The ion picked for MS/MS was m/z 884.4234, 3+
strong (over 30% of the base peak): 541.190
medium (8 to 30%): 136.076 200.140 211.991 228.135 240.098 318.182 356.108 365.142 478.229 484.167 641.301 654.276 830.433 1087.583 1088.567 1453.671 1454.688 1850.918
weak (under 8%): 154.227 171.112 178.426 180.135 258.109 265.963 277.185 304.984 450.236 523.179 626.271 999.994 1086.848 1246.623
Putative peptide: (pyro)-QDEQGLFGIVQGGEYEDLRTQSAK
Certainty: 90%
Molecular formula: C114H175N31O42
Calculated mass: 2650.2511 Da
Precursor error: -1.0 ppm
Explained intensity: 61%
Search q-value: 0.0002
Species: Bacillus subtilis
Fragment assignments:
- 1453.671: y13
- 1850.918: y17
- 356.108: b3
- 484.167: b4
- 541.190: b5
- 654.276: b6
- 200.140: y2-18
- 523.179: b5-18
- 171.112: internal GL
- 228.135: internal VQ
- 240.098: internal EQ-18
- 258.109: internal EQ
- 318.182: internal GLF
- 136.076: immonium Y

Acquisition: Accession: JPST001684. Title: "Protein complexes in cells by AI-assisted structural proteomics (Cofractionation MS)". The sample material stems from Bacillus subtilis subsp. subtilis str. 168. Recorded for this sample: strain: 168. Cleavage enzyme: trypsin. Acquisition was done on Q Exactive.